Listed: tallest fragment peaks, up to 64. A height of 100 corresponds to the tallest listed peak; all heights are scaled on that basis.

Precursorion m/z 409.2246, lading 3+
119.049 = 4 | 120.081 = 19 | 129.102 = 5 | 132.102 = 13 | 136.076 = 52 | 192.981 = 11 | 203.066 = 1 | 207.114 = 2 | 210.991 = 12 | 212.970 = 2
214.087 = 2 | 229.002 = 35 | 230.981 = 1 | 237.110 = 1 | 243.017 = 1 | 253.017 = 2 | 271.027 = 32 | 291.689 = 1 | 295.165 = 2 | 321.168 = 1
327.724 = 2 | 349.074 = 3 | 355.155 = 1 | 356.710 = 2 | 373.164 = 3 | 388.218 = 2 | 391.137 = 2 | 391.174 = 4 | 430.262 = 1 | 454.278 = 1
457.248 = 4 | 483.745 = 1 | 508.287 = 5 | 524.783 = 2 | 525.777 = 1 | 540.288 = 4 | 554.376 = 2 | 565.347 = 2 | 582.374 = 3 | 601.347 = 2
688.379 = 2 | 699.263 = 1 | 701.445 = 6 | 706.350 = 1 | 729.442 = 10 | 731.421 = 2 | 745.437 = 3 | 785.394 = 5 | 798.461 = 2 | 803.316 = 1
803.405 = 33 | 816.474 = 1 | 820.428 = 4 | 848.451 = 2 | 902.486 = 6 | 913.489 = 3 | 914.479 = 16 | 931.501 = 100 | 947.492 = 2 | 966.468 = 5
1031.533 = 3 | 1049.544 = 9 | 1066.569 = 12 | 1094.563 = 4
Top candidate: KPRTVFSDYL (0.99)
Modifications: none
Error: +1.4 ppm
Intensity explained: 54%
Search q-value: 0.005
Protein match: Cell cycle progression protein 1 (CCPG1, Q9ULG6)
Protein positions: 561-570
Species: Homo sapiens
Observed mass: 1224.652 Da
Identified fragments: 120.081 immonium F, 132.102 y1+, 136.076 immonium Y, 203.066 int SD, 291.689 b5++, 295.165 y2+, 356.710 b6-NH3++, 454.278 int PRTV, 457.248 b8-H2O++, 554.376 a5+, 565.347 b5-NH3+, 582.374 b5+, 601.347 int PRTVF, 688.379 int PRTVFS, 701.445 a6+, 729.442 b6+, 798.461 b7-H2O+, 816.474 b7+, 913.489 b8-H2O+, 914.479 b8-NH3+, 931.501 b8+, 1066.569 a9+, 1094.563 b9+

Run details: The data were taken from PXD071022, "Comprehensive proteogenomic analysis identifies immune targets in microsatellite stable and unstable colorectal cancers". Taxonomy: Homo sapiens. Sample conditions: material: primary tumor tissue (colon); clinical group: colorectal adenocarcinoma; extract: HLA class I peptides (W6/32 immunoprecipitation). Note that the peptides were measured with no protease digestion. Instrument = Orbitrap Ascend.